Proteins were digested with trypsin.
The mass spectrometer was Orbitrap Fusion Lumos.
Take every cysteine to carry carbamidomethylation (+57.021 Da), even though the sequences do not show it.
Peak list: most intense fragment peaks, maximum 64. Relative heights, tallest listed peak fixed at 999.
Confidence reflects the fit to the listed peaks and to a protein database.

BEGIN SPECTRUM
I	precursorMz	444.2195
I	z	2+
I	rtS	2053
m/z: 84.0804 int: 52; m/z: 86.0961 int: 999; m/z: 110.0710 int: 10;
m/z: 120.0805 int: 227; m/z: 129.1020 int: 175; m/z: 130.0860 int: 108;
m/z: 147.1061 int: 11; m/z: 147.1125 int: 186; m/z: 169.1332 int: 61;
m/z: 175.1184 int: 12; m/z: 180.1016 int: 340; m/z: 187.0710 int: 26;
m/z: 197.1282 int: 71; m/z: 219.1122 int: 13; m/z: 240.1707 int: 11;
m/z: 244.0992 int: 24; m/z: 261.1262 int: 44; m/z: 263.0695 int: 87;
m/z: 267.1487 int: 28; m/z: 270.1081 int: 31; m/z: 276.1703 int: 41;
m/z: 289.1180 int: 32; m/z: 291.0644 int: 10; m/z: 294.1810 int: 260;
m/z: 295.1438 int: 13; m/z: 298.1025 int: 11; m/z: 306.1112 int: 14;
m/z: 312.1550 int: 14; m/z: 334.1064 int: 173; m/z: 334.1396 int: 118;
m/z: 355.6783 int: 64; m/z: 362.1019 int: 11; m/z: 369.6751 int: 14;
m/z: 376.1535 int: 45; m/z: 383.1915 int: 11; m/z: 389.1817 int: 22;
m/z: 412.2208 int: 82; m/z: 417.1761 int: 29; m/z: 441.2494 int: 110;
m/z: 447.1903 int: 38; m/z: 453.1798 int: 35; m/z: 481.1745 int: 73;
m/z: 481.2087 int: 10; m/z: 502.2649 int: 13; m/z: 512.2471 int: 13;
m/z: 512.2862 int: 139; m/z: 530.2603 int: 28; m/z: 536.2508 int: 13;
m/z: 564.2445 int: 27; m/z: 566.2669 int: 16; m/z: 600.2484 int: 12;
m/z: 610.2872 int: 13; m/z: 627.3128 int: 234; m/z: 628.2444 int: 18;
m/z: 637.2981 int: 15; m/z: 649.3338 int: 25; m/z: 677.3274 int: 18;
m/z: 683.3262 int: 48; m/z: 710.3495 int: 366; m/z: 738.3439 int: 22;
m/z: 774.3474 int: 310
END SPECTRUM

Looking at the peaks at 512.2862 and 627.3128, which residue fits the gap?
A difference of 115.0266 is observed; it matches aspartate (D), residue mass 115.0269.

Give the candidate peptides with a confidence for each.
IM(+15.99)DAFFK [99%]

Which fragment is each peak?
84.0804 Imm-K-NH3; 86.0961 Imm-L/I; 120.0805 Imm-F; 129.1020 y(1)-H2O; 130.0860 y(1)-NH3; 147.1125 y(1); 187.0710 DA internal; 197.1282 b(2)-CH4SO; 219.1122 AF internal; 261.1262 b(2); 263.0695 M(+15.99)D internal; 267.1487 FF-CO internal; 276.1703 y(2)-H2O; 294.1810 y(2); 295.1438 FF internal; 312.1550 b(3)-CH4SO; 334.1064 M(+15.99)DA internal; 334.1396 DAF internal; 376.1535 b(3); 383.1915 b(4)-CH4SO; 412.2208 p-CH4SO^2; 441.2494 y(3); 447.1903 b(4); 481.1745 M(+15.99)DAF internal; 481.2087 DAFF internal; 512.2862 y(4); 530.2603 b(5)-CH4SO; 610.2872 y(5)-NH3; 627.3128 y(5); 677.3274 b(6)-CH4SO; 710.3495 y(6)-CH4SO; 774.3474 y(6)

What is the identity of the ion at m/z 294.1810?
What appears at m/z 294.1810 is y(2), namely the last 2 residues (FK), charge 1+.